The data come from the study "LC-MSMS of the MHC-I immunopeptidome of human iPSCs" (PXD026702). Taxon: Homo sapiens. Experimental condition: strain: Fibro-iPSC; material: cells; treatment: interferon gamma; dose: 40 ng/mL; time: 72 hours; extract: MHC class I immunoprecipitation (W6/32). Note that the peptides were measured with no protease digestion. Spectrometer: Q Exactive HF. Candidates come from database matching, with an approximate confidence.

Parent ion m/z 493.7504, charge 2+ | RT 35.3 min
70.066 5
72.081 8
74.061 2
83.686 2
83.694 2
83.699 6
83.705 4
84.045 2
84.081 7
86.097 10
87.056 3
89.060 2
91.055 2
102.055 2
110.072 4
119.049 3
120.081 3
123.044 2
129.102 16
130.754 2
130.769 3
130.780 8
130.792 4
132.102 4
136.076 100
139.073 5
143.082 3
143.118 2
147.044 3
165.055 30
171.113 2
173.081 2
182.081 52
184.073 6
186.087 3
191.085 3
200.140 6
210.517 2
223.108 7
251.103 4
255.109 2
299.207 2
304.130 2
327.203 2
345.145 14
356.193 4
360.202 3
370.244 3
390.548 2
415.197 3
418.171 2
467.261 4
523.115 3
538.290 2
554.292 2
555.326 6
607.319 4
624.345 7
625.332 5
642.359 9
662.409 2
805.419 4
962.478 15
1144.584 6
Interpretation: AKVANASYY - high, 98%
PTMs: none
Monoisotopic mass: 985.4869 Da
Error: -0.7 ppm
Protein match: U2 snRNP-associated SURP motif-containing protein (U2SURP, O15042)
Residues: 607-615
Precursor neutral mass: 985.486 Da
Residues whose order the peaks leave open: A1-K2, N5-A6
Interpreted peaks: {"imm V": 72.081, "imm K-NH3": 84.081, "imm N": 87.056, "imm Y": 136.076, "VA-CO internal": 143.118, "VA internal": 171.113, "y1": 182.081, "AN internal": 186.087, "b2": 200.140, "SY-CO internal": 223.108, "SY internal": 251.103, "b3": 299.207, "y2": 345.145, "VANA internal": 356.193, "b4": 370.244, "b5-NH3": 467.261, "b6": 555.326, "b7-H2O": 624.345, "b7-NH3": 625.332, "b7": 642.359, "b8": 805.419}